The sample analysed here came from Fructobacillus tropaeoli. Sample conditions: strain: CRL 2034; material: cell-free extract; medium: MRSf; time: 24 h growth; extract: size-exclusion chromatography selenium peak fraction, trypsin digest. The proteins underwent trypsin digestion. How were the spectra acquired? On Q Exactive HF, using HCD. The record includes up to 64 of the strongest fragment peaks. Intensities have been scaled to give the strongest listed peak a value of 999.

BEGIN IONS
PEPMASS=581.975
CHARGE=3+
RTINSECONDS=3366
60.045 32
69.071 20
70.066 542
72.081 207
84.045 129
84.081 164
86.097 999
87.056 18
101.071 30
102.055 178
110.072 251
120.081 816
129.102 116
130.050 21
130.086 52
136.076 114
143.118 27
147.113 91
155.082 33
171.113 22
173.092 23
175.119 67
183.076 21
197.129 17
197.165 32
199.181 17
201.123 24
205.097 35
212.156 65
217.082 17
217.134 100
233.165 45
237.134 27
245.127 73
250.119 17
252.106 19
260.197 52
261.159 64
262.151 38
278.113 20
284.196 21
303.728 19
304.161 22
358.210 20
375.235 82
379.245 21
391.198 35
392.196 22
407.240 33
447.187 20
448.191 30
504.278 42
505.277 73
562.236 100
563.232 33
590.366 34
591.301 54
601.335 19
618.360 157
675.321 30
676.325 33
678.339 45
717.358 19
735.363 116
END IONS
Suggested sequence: KVNYIPFFGSSELSR
Certainty: 0.99
PTMs: none
Share of listed intensity explained: 73%
Cleavages seen: 9 of 14
Observed mass: 1742.903 Da
Residues whose order the peaks leave open: K1-Y4
Fragment assignments: y1 = 175.119 | y2 = 262.151 | y3 = 375.235 | y4 = 504.278 | y6 = 678.339 | y7 = 735.363 | b4 = 505.277 | b5 = 618.360 | b6++ = 358.210 | y2-NH3 = 245.127 | y7-H2O = 717.358 | b5-NH3 = 601.335 | a5 = 590.366 | LS internal = 201.123 | FG internal = 205.097 | SE internal = 217.082 | NY-CO internal = 250.119 | NY internal = 278.113 | NYI internal = 391.198 | PFF internal = 392.196 | imm(S) = 60.045 | imm(P) = 70.066 | imm(V) = 72.081 | imm(E-H2O) = 84.045 | imm(K-NH3) = 84.081 | imm(L/I) = 86.097 | imm(N) = 87.056 | imm(E) = 102.055 | imm(F) = 120.081 | imm(Y) = 136.076